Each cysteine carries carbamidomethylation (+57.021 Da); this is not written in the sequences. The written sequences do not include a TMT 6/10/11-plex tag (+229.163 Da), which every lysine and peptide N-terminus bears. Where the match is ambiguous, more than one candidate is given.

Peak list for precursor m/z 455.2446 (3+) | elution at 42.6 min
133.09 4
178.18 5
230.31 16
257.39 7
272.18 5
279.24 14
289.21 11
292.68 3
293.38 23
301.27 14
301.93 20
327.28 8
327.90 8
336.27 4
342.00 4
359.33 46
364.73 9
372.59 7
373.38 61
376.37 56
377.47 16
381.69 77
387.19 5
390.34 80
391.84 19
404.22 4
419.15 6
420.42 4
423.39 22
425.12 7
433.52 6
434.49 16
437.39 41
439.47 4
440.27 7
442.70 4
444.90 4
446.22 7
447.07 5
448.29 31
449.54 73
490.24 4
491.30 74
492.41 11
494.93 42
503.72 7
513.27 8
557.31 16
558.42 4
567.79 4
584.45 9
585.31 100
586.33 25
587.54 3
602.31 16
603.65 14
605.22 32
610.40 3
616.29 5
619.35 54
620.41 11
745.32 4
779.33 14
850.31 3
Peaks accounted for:
293.38: b(3)++
301.27: b(1)
373.38: b(4)++
376.37: y(1)
377.47: y(1) isotope
390.34: y(4)++
437.39: b(5)++
448.29: b(2)
449.54: prec-H2O+++
491.30: y(2)
492.41: y(2) isotope
494.93: b(6)++
557.31: a(3)
585.31: b(3)
586.33: b(3) isotope
602.31: y(3)-NH3
619.35: y(3)
620.41: y(3) isotope
745.32: b(4)
779.33: y(4)
Peptide candidates:
- AFHCQDK (99%)
Mods: only the fixed ones | Calculated monoisotopic mass: 1362.7120 Da | Precursor error: -0.0 ppm | Matched intensity: 62% | Bond coverage: 6 of 6 | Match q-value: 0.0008 | Taxon: Paratrimastix pyriformis | Observed mass: 1362.712 Da

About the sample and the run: The material is from Paratrimastix pyriformis. Sample details: material: cells; tmt channels: differential centrifugation subcellular fractions (LOPIT). Cleaved with trypsin. Acquired on Orbitrap Fusion with CID. Low-resolution MS/MS; allow 0.5 m/z on fragment masses.